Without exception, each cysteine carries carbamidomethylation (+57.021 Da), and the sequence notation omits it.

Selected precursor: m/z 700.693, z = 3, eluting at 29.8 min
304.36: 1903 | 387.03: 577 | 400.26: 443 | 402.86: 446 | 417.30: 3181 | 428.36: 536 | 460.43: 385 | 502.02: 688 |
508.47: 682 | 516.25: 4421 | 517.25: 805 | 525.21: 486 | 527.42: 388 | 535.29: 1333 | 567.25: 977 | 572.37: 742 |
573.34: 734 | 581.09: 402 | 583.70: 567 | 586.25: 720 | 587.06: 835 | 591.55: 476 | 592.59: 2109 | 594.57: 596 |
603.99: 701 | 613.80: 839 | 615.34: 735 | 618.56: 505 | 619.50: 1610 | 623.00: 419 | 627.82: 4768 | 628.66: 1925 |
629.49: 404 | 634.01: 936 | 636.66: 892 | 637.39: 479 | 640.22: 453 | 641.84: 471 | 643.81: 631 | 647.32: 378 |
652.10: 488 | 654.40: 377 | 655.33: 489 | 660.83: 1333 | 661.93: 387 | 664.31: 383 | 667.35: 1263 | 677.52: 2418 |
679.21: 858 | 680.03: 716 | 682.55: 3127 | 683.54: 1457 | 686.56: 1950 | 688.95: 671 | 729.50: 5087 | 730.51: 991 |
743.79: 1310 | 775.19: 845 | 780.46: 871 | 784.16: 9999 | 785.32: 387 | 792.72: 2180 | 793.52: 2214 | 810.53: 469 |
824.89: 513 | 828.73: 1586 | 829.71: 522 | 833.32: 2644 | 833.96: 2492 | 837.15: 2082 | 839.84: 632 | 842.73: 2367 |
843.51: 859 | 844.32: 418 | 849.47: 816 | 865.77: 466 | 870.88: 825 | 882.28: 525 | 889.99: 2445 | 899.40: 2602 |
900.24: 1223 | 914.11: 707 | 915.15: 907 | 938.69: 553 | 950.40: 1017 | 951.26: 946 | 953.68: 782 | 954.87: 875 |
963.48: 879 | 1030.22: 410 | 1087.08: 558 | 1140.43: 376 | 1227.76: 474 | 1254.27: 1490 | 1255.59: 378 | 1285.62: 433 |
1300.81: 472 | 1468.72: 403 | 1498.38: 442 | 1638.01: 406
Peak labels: y2 at 304.36, y3 at 417.30, b5 at 428.36, y4 at 516.25, y4 iso1 at 517.25, b6-NH3 at 525.21, y10²⁺ at 572.37, b13-H2O²⁺ at 627.82, b13²⁺ at 636.66, b14-H2O²⁺ at 677.52, b14²⁺ at 686.56, y6 at 729.50, y6 iso1 at 730.51, b15²⁺ at 743.79, b16-H2O²⁺ at 784.16, y7-H2O at 810.53, y15²⁺ at 837.15, b17²⁺ at 842.73, b18-H2O²⁺ at 889.99, y8 or b18²⁺ at 899.40, y17²⁺ at 915.15, y18²⁺ at 950.40, b19²⁺ at 963.48
Candidate peptides:
1) EAAGVNTKEGEDAVNVVLER, probability 99%
Mods: none | Molecular formula: C87H146N26O34 | Monoisotopic mass: 2099.0495 Da | Intensity explained: 45% | Bond coverage: 11 of 19 | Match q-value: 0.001 | Protein: Uncharacterized protein (Tb10.61.3130, Q388M0) | Position in protein: 601-620

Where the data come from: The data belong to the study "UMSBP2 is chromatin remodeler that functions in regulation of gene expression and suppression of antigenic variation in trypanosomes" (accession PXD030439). The sample derives from Trypanosoma brucei. The study examines whether the Trypanosoma brucei zinc-finger protein UMSBP2 acts as a chromatin remodeler. Proteins binding UMSBP2 were captured from cell lysate on an affinity column carrying UMSBP2, eluted with high salt, separated by SDS-PAGE, and gel bands were identified by LC-MS/MS. Experimental condition: material: cell lysate; treatment: affinity pull-down with TbUMSBP2 bait; extract: high-salt eluate, SDS-PAGE gel band, tryptic digest. enzyme=trypsin. Spectra were recorded on LTQ Orbitrap using CID fragmentation. The fragment scans are low resolution (about ±0.5 m/z).